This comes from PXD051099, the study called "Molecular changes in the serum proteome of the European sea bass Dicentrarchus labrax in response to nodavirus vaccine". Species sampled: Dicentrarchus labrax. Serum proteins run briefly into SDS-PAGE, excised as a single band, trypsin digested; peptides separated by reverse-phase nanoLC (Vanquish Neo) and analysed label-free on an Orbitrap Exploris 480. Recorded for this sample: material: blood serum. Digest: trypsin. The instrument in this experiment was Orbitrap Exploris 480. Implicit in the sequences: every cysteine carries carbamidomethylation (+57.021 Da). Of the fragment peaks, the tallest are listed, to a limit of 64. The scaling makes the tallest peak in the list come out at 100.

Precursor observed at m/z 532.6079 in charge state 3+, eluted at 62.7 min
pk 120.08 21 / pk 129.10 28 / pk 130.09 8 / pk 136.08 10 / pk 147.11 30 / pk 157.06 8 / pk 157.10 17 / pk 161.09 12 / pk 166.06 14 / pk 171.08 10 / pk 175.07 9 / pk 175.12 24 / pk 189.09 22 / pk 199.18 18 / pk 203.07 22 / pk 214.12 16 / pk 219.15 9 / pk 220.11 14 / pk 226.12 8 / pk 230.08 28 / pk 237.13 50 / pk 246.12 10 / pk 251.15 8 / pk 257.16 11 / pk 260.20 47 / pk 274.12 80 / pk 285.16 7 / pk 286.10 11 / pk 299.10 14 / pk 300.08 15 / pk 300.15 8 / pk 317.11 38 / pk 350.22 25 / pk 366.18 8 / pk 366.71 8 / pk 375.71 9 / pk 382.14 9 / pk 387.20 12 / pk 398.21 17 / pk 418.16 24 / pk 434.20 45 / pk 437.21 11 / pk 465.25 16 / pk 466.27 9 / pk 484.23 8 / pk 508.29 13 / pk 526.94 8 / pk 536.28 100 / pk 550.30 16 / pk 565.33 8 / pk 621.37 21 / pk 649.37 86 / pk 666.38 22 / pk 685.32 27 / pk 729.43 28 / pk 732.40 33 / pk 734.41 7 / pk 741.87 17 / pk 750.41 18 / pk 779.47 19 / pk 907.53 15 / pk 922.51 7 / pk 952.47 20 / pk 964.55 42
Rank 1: ILSGFVPDPESLKR with a calcium ion in place of two protons (+37.947 Da) (unlocalised)
P(correct): 40%
Other contenders: none in contention
Neutral mass: 1594.802 Da
Fragment assignments: 175.12 is y1 +R, 729.43 is y6, 685.32 is y12++, 741.87 is y13++ +L, 199.18 is a2, 526.94 is precursor-NH3+++, 120.08 is immonium F